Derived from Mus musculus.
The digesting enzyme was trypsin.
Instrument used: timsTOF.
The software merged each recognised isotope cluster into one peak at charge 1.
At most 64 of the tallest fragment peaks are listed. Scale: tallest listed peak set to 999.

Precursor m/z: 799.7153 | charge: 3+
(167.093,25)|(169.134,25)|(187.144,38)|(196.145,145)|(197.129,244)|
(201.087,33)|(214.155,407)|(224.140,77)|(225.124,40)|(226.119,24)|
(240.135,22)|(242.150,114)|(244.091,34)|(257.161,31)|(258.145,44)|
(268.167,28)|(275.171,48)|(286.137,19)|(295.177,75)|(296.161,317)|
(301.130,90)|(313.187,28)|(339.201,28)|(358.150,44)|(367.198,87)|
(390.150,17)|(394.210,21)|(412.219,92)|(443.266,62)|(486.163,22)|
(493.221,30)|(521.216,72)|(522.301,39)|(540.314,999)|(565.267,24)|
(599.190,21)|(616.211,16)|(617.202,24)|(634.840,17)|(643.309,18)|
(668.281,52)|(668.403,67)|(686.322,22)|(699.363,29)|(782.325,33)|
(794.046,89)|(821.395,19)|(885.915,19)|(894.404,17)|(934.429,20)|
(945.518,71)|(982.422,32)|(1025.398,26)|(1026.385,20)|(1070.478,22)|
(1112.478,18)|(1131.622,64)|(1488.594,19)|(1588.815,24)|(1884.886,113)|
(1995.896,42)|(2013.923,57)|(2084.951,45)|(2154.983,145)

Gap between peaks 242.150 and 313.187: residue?
Gap of 71.037 observed, consistent with residue mass 71.037 for alanine (A).

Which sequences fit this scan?
QIAAENEEDEHSVNYKPPAQK
Match probability: 99%

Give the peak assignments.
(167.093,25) n/a|(169.134,25) n/a|(187.144,38) n/a|(196.145,145) n/a|(197.129,244) n/a|
(201.087,33) internal AE|(214.155,407) a2|(224.140,77) b2-H2O|(225.124,40) b2-NH3|(226.119,24) n/a|
(240.135,22) n/a|(242.150,114) b2|(244.091,34) internal EN|(257.161,31) y2-H2O|(258.145,44) y2-NH3|
(268.167,28) n/a|(275.171,48) y2|(286.137,19) n/a|(295.177,75) b3-H2O|(296.161,317) b3-NH3|
(301.130,90) n/a|(313.187,28) b3|(339.201,28) n/a|(358.150,44) n/a|(367.198,87) b4-NH3|
(390.150,17) n/a|(394.210,21) internal PPAQ|(412.219,92) n/a|(443.266,62) y4|(486.163,22) n/a|
(493.221,30) n/a|(521.216,72) n/a|(522.301,39) n/a|(540.314,999) y5|(565.267,24) n/a|
(599.190,21) n/a|(616.211,16) n/a|(617.202,24) n/a|(634.840,17) y11^2+|(643.309,18) n/a|
(668.281,52) b12-H2O^2+|(668.403,67) y6|(686.322,22) n/a|(699.363,29) y12^2+|(782.325,33) n/a|
(794.046,89) precursor-NH3^3+|(821.395,19) y14^2+|(885.915,19) y15^2+|(894.404,17) n/a|(934.429,20) y16-NH3^2+|
(945.518,71) y8|(982.422,32) b9-H2O|(1025.398,26) n/a|(1026.385,20) n/a|(1070.478,22) n/a|
(1112.478,18) n/a|(1131.622,64) y10|(1488.594,19) n/a|(1588.815,24) n/a|(1884.886,113) y16|
(1995.896,42) y17-H2O|(2013.923,57) y17|(2084.951,45) y18|(2154.983,145) n/a

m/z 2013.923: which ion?
m/z 2013.923 is assigned as y17, that is, the last 17 residues (ENEEDEHSVNYKPPAQK), charge 1+.

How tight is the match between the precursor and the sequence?
Against the calculated m/z of 799.7154, the error is -0.2 ppm.